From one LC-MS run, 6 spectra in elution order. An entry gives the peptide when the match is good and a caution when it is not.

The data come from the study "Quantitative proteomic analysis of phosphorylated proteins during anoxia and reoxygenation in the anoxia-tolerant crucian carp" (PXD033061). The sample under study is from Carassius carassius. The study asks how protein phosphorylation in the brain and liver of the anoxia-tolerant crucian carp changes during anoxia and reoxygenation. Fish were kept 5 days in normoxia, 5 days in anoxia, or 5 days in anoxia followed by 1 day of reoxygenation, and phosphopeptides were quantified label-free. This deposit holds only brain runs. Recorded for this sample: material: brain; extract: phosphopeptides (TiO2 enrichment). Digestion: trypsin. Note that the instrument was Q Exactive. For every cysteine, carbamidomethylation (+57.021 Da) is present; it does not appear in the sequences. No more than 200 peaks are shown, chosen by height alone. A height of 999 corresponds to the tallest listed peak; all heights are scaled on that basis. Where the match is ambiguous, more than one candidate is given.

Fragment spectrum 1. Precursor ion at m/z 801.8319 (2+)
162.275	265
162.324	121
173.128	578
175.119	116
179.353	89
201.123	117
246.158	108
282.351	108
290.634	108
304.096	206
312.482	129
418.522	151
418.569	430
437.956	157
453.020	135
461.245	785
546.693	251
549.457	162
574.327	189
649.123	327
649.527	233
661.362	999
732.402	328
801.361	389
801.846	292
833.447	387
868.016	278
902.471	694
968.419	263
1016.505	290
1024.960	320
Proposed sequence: DGMANNS(+79.97)TASISQAR
Match probability: 95%
Elemental formula: C58H100N21O28PS | Measured neutral mass: 1601.649 Da
Identified fragments: 173.13 = internal SI-CO, 175.12 = y1, 201.12 = internal SI, 246.16 = y2, 304.10 = b3, 461.25 = y4, 574.33 = y5, 661.36 = y6, 732.40 = y7, 833.45 = y8, 902.47 = y9-H3PO4, 1016.51 = y10-H3PO4

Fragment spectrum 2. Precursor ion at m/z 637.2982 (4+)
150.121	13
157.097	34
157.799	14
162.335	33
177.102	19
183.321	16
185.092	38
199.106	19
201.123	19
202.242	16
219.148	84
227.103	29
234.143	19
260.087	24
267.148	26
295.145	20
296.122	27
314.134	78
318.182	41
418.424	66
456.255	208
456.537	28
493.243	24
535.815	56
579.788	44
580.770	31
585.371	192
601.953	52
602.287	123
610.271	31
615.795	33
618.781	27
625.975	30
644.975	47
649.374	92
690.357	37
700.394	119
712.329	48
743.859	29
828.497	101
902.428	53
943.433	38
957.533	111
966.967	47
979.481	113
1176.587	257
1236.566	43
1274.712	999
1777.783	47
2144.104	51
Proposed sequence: SPEVSDGAPYGHLWEGSSPHPPSR
Match probability: 90%
Elemental formula: C112H160N32O37 | Measured neutral mass: 2545.164 Da
Identified fragments: 157.10 = a2, 185.09 = b2, 296.12 = b3-H2O, 314.13 = b3, 456.26 = y4, 601.95 = y16 3+, 610.27 = y11-NH3 2+, 618.78 = y11 2+, 690.36 = y6, 743.86 = y13 2+, 902.43 = y16 2+, 1236.57 = y11

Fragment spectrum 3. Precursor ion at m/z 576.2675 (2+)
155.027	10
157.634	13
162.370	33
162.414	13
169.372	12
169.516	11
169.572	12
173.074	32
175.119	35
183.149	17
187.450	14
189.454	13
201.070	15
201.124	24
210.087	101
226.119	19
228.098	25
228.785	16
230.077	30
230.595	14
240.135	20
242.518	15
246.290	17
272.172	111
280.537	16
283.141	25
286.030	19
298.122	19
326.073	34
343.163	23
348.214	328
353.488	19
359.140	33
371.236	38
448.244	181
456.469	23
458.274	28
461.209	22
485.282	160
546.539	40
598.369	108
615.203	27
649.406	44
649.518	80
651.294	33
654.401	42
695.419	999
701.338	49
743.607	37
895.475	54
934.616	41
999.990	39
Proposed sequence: ASS(+79.97)MPINVPR
Match probability: 95%
Elemental formula: C45H79N14O17PS | Measured neutral mass: 1150.520 Da
Identified fragments: 175.12 = y1, 228.10 = b3-H3PO4, 272.17 = y2, 326.07 = b3, 348.21 = y6 2+, 359.14 = b4-H3PO4, 371.24 = y3, 448.24 = y8-H3PO4 2+, 485.28 = y4, 598.37 = y5, 695.42 = y6, 895.48 = y8-H3PO4

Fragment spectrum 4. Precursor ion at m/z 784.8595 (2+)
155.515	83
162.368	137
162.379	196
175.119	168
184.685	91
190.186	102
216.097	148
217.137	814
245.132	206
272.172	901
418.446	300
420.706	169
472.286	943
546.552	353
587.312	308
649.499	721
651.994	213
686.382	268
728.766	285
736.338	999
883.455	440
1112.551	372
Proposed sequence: MLNTQQS(+79.97)VDSLPR
Match probability: 98%
Elemental formula: C61H106N19O25PS | Measured neutral mass: 1567.704 Da
Identified fragments: 175.12 = y1, 216.10 = internal NT, 217.14 = a2, 245.13 = b2, 272.17 = y2, 472.29 = y4, 587.31 = y5, 686.38 = y6, 883.46 = y8-H3PO4

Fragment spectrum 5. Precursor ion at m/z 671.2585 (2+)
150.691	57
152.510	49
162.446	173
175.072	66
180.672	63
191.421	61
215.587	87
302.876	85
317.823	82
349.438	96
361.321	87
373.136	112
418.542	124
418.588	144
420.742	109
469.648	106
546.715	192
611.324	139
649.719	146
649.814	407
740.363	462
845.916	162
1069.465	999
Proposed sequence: SSS(+79.97)EMEMSFVK
Match probability: 85%
Elemental formula: C52H85N12O23PS2 | Measured neutral mass: 1340.502 Da
Identified fragments: 175.07 = b2, 373.14 = b4-H3PO4, 611.32 = y5, 740.36 = y6, 1069.47 = y9-H3PO4

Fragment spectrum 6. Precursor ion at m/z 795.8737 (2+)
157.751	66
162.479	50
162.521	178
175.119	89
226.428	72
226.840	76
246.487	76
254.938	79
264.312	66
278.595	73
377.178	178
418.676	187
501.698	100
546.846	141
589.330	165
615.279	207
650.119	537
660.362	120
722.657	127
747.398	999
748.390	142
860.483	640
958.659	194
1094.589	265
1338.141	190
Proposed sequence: IT(+79.97)SDSFISALVSDR
Match probability: 55%
Close rivals: ITS(+79.97)DSFISALVSDR (40%)
The doubt is over which residue is modified.
Measured neutral mass: 1589.733 Da
Identified fragments under the best match: 175.12 = y1, 377.18 = y3, 589.33 = y5, 660.36 = y6, 747.40 = y7, 860.48 = y8, 1094.59 = y10